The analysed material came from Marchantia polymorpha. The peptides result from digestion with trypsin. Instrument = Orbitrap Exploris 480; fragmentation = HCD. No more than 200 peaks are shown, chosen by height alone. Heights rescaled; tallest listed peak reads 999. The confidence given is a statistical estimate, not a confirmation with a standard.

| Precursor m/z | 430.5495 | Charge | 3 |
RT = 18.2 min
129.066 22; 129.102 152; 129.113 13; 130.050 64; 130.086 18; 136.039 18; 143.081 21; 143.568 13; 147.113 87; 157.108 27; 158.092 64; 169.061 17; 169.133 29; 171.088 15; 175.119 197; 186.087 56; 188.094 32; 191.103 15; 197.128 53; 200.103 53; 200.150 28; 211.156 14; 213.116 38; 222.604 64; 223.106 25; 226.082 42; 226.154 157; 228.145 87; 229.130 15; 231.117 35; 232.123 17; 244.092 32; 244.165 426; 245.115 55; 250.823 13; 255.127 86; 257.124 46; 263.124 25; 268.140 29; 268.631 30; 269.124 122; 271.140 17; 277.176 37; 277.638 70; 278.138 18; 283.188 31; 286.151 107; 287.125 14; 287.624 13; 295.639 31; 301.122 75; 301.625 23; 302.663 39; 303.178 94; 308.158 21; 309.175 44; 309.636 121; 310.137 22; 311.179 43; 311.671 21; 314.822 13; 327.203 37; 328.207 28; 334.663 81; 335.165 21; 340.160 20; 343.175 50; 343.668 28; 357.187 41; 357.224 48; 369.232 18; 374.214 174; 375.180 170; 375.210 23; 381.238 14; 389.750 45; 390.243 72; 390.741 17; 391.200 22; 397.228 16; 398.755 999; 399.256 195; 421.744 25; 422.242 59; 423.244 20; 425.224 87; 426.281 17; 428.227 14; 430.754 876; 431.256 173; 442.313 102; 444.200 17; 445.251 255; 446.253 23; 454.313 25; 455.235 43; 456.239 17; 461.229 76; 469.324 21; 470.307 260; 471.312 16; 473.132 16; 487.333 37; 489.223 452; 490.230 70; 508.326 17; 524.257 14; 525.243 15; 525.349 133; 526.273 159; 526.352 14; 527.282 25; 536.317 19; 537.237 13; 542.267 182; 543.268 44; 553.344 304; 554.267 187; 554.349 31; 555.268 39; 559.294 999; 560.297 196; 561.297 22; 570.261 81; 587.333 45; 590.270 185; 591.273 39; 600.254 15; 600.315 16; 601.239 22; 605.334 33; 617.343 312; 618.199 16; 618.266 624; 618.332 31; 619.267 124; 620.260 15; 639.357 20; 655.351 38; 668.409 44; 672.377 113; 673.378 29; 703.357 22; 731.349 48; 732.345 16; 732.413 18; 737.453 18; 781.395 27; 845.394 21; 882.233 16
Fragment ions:
175.119 → y(1)
303.178 → y(2)
374.214 → y(3)
445.251 → y(4)
559.294 → y(5)
672.377 → y(6)
228.145 → b(2)
375.180 → b(3)
188.094 → b(3)²⁺
489.223 → b(4)
245.115 → b(4)²⁺
618.266 → b(5)
309.636 → b(5)²⁺
731.349 → b(6)
845.394 → b(7)
157.108 → y(1)-H2O
158.092 → y(1)-NH3
286.151 → y(2)-NH3
357.187 → y(3)-NH3
428.227 → y(4)-NH3
542.267 → y(5)-NH3
655.351 → y(6)-NH3
425.224 → b(4)-CH4SO
554.267 → b(5)-CH4SO
600.254 → b(5)-H2O
601.239 → b(5)-NH3
301.122 → b(5)-NH3²⁺
781.395 → b(7)-CH4SO
129.113 → a(1)
200.150 → a(2)
461.229 → a(4)
590.270 → a(5)
703.357 → a(6)
143.081 → internal AA
186.087 → internal NA
200.103 → internal AQ
226.082 → internal NE-H2O
244.092 → internal NE
257.124 → internal NAA
271.140 → internal AAQ
301.625 → b(5)-NH3²⁺ M+1
310.137 → b(5)²⁺ M+1
446.253 → y(4) M+1
490.230 → b(4) M+1
543.268 → y(5)-NH3 M+1
555.268 → b(5)-CH4SO M+1
560.297 → y(5) M+1
561.297 → y(5) M+2
591.273 → a(5) M+1
619.267 → b(5) M+1
673.378 → y(6) M+1
Call: RAM(ox)NEINAAQR
Reliability: 0.99
PTMs: oxidation on M3
Monoisotopic mass: 1288.6306 Da
Share of listed intensity explained: 45%
Bond coverage: 9 of 10
Order not shown by the fragments: R1-A2